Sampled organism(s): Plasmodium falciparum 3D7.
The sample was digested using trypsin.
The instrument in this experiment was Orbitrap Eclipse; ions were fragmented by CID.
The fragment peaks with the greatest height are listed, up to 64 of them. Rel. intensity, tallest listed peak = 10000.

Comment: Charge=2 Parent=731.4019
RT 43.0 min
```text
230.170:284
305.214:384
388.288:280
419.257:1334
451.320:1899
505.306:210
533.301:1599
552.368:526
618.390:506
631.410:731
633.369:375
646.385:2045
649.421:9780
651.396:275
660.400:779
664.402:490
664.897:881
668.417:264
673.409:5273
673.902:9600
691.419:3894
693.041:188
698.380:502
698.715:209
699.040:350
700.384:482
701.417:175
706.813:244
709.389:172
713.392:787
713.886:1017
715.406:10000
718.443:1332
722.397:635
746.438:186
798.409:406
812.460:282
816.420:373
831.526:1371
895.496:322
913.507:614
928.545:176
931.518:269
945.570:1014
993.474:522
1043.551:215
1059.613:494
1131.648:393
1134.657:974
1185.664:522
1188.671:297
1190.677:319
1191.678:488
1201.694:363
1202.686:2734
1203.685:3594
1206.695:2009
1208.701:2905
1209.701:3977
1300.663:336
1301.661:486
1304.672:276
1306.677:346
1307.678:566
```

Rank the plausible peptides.
[+304.2071]-NNIS[+79.9663]PTK[+304.2071]
Conf.: secure, 99%

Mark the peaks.
- b4-H3PO4, 715.406
- y3, 649.421
- b3, 646.385
- y1, 451.320
- b2, 533.301
- y5-H3PO4, 831.526
- b1, 419.257
- y4-H3PO4, 718.443
- y6-H3PO4, 945.570
- y3-H2O, 631.410
- precursor-H2O++, 722.397
- b6-H3PO4, 913.507
- y2, 552.368
- b6-H2O, 993.474
- a3, 618.390
- y4-H2O, 798.409
- intact tag, 305.214
- y4, 816.420
- b5-H3PO4, 812.460
- y6, 1043.551
- a2, 505.306

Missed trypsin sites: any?
It has none.

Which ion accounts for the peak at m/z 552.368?
At m/z 552.368 the ion is y2, which denotes the last 2 residues (TK), charge 1+.

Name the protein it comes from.
DUF726-domain-containing protein (PF3D7_1205900, Q8I5Y6), residues 402 to 408.